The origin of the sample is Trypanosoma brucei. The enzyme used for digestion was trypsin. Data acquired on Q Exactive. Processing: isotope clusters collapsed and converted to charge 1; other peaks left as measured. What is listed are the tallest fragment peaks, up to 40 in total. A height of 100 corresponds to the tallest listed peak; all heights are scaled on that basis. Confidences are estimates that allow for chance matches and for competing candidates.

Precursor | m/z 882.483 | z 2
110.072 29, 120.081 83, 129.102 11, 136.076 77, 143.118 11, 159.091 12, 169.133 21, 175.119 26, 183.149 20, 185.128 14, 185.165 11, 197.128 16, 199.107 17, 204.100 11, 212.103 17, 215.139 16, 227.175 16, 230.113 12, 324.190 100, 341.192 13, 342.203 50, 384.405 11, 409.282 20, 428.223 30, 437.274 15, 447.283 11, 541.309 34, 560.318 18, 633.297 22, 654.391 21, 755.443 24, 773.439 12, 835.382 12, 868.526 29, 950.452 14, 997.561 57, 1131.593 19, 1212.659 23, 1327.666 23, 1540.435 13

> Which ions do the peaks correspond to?
341.19 y3 +GHK, 428.22 y4 +S, 541.31 y5 +L, 654.39 y6 +I, 755.44 y7 +T, 868.53 y8 +L, 997.56 y9 +E, 1212.66 y11 +NT, 1327.67 y12 +D, 324.19 b3 +(-17.03)-QVL, 437.27 b4 +L, 129.10 y1-H2O, 409.28 a4, 197.13 internal LT-H2O, 215.14 internal LT, 227.18 internal LL, 342.20 internal LLD, 110.07 imm H

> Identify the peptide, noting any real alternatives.
(-17.03)-QVLLDNTELTILSGHK
Probability correct: 0.99

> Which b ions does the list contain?
b3 and b4.